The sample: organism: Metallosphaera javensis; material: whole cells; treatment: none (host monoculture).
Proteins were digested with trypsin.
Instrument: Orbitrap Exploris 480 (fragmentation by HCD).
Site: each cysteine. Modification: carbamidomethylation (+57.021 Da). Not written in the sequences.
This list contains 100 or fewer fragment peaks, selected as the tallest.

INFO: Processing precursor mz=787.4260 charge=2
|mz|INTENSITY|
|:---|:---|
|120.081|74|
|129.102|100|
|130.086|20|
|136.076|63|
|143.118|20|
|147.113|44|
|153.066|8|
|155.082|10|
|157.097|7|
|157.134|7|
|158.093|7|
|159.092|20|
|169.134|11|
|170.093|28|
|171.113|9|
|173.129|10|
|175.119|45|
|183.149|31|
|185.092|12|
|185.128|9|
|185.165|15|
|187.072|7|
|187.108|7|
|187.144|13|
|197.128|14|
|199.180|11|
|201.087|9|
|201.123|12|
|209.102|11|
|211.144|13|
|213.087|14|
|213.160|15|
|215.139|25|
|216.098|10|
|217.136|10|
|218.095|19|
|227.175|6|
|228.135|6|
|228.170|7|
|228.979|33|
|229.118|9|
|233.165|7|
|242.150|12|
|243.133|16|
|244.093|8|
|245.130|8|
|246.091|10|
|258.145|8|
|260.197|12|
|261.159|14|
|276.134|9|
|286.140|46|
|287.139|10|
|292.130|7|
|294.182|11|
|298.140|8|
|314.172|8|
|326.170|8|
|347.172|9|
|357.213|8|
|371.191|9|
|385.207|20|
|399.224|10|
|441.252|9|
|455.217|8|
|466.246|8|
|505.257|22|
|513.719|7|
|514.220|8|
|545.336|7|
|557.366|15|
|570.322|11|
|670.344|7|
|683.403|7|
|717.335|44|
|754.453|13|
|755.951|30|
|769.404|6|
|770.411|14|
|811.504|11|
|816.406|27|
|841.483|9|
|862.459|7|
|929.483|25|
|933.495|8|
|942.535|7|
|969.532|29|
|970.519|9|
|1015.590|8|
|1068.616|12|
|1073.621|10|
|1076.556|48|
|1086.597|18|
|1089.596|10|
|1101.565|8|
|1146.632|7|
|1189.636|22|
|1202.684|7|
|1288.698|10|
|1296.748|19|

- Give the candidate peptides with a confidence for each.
  ADVVIFLVPDMAQR (0.99)

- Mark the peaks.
  * 120.08 = F immonium
* 158.09 = y1-NH3
* 175.12 = y1
* 187.07 = b2
* 258.15 = a3
* 286.14 = b3
* 314.17 = internal-DVV
* 357.21 = a4
* 385.21 = b4
* 505.26 = y4
* 717.34 = y6
* 816.41 = y7
* 929.48 = y8
* 1076.56 = y9
* 1189.64 = y10
* 1288.70 = y11

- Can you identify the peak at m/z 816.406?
  At m/z 816.406 the ion is y7, which denotes the last 7 residues (VPDMAQR), charge 1+.